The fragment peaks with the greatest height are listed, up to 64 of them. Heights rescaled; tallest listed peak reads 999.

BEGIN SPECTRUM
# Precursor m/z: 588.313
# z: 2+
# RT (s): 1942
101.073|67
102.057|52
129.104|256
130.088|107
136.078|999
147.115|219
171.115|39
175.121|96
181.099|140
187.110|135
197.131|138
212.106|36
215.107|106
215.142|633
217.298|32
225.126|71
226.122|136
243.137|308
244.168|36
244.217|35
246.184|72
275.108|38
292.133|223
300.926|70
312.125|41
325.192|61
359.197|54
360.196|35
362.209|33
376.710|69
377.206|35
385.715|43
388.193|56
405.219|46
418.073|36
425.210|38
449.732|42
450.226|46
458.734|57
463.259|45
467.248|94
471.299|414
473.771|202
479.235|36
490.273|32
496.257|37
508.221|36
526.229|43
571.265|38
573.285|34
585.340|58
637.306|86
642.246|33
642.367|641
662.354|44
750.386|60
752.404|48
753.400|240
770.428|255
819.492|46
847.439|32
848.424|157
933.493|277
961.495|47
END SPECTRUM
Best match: ELYQGNPQVK (99%)
PTMs: none; Elemental formula: C52H82N14O17; Monoisotopic mass: 1174.5982 Da; Share of listed intensity explained: 70%; Protein match: HD domain-containing protein (RAK27_15590, A0AAW9JWT6); Residues: 74-83; Species: Carnobacterium maltaromaticum; Observed mass: 1174.611 Da; Residues whose order the peaks leave open: E1-L2, P7-Q8
Annotated peaks:
147.115 → y1
246.184 → y2
471.299 → y4
585.340 → y5
642.367 → y6
770.428 → y7
385.715 → y7^2
933.493 → y8
467.248 → y8^2
243.137 → b2
129.104 → y1-18
130.088 → y1-17
753.400 → y7-17
377.206 → y7-17^2
458.734 → y8-17^2
225.126 → b2-18
388.193 → b3-18
102.057 → a1
215.142 → a2
212.106 → int. NP
226.122 → int. PQ
292.133 → int. YQ
325.192 → int. PQV
405.219 → int. LYQ
101.073 → imm(Q)
136.078 → imm(Y)

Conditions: Conditions of this sample: material: bacterial cells; medium: meat simulation medium; time: exponential growth phase. The protease used was trypsin. The peptide ions were fragmented by HCD; the mass spectrometer was Q Exactive HF-X.